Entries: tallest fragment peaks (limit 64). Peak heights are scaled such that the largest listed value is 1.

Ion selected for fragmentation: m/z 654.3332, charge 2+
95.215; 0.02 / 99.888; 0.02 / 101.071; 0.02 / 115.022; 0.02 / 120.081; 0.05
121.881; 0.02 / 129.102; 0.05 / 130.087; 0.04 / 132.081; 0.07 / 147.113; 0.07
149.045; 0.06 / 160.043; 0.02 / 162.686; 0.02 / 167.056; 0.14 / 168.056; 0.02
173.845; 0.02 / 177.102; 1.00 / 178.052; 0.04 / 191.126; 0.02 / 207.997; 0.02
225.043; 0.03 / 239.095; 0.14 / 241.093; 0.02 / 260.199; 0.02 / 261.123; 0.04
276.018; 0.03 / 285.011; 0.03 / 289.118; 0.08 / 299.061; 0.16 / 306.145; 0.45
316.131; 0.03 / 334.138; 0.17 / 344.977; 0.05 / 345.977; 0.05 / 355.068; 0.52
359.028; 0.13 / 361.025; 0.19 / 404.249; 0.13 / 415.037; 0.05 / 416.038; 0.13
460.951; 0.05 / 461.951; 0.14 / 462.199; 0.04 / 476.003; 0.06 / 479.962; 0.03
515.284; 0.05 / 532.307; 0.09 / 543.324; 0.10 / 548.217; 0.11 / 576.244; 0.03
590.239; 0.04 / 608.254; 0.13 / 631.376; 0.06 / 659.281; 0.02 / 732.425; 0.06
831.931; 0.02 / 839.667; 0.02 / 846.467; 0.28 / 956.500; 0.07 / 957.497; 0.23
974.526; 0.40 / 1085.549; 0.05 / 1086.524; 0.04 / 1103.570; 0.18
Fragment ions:
- 147.11: y1 +K
- 260.20: y2 +I
- 404.25: y4 +GS
- 532.31: y5 +Q
- 631.38: y6 +V
- 732.43: y7 +T
- 846.47: y8 +N
- 974.53: y9 +Q
- 1103.57: y10 +E
- 334.14: b2 +(cam)-FE
- 462.20: b3 +Q
- 576.24: b4 +N
- 129.10: y1-H2O
- 130.09: y1-NH3
- 515.28: y5-NH3
- 957.50: y9-NH3
- 1085.55: y10-H2O
- 316.13: b2-H2O
- 659.28: b5-H2O
- 177.10: a1
- 306.15: a2
- 101.07: Q immonium
- 120.08: F immonium
Candidate: (cam)-FEQNTVQGSIK
Assignment confidence: 65%
Precursor neutral mass: 1306.652 Da

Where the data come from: The biological source of the sample is Flavobacterium johnsoniae. Recorded for this sample: strain: CJ1827 (streptomycin-resistant derivative of ATCC 17061); material: cell lysate; medium: Casitone Yeast Extract (CYE); extract: anti-GFP co-immunoprecipitation after DSSO cross-linking. The protease used was trypsin. Mass spectrometer used: Q Exactive Plus. Fragments with a clear isotope pattern were recalculated as singly charged ions.